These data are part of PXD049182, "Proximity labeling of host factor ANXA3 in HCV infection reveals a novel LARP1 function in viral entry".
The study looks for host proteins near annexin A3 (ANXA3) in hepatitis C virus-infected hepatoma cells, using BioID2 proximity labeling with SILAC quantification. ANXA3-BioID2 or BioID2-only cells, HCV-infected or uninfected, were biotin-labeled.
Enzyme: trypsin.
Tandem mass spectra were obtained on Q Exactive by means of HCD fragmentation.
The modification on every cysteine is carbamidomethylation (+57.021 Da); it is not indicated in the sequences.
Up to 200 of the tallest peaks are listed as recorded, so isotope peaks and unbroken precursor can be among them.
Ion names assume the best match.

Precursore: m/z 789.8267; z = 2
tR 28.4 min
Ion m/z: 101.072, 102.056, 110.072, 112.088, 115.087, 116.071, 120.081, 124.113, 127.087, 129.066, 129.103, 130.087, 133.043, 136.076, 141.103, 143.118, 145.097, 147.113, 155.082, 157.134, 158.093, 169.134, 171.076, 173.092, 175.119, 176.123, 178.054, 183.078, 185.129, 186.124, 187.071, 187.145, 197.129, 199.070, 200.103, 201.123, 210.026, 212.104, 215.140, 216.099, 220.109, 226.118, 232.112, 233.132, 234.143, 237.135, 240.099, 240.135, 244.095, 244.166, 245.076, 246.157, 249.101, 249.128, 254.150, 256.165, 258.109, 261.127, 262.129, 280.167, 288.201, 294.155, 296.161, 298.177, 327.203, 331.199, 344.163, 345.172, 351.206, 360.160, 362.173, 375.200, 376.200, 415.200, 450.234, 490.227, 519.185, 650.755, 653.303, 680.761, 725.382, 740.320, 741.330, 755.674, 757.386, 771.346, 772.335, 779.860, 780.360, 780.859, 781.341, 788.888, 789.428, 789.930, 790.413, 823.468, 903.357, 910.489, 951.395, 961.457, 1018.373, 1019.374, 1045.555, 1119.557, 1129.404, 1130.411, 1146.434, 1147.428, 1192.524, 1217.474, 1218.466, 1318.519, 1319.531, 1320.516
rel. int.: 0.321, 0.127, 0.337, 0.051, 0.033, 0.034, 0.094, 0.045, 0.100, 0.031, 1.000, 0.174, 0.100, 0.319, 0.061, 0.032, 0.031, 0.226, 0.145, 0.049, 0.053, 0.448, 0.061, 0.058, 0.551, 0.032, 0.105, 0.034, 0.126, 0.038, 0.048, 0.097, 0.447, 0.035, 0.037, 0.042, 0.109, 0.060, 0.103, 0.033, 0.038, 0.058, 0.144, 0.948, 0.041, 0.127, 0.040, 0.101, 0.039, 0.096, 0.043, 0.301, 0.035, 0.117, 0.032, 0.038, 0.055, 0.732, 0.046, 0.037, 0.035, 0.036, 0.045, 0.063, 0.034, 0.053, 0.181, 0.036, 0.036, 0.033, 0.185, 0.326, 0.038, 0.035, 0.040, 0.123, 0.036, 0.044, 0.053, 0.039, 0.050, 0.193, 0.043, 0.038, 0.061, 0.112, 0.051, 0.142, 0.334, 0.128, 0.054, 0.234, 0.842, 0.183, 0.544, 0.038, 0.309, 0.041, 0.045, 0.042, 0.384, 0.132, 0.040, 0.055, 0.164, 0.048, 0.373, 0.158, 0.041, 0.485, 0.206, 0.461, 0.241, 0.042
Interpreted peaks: y1 +R = 175.119, y2 +A = 246.157, y3 +E = 375.200, y4 +D = 490.227, y6 +SY = 740.320, y7 +M[Dioxidation] = 903.357, y8 +D = 1018.373, y9 +Q = 1146.434, y10 +A = 1217.474, y11 +T = 1318.519, b2 +M[Oxidation]L = 261.127, b3 +T = 362.173, y1-NH3 = 158.093, y9-NH3 = 1129.404, y11-H2O++ = 650.755, b2-CH4SO = 197.129, b3-CH4SO = 298.177, b3-H2O = 344.163, b4-H2O = 415.200, a2 = 233.132, TA-CO internal = 145.097, TA-H2O internal = 155.082, TA internal = 173.092, LT-CO internal = 187.145, AQ internal = 200.103, LT internal = 215.140, QD-CO internal = 216.099, QD internal = 244.095, DE internal = 245.076, Imm-Q = 101.072, Imm-E = 102.056, Imm-R-NH3 = 112.088, Imm-Y = 136.076, y1 M+1 = 176.123, b2 M+1 = 262.129, y3 M+1 = 376.200, y6 M+1 = 741.330, y8 M+1 = 1019.374, y9-NH3 M+1 = 1130.411, y9 M+1 = 1147.428, y11 M+1 = 1319.531
Possible sequences: {"M[Oxidation]LTAQDM[Dioxidation]SYDEAR": "90%"}
Error: +3.2 ppm
Backbone bonds with an ion: 10 of 12
Protein match: Spectrin beta chain, non-erythrocytic 1 (SPTBN1, Q01082)
Position in protein: 1295-1307
Measured neutral mass: 1577.639 Da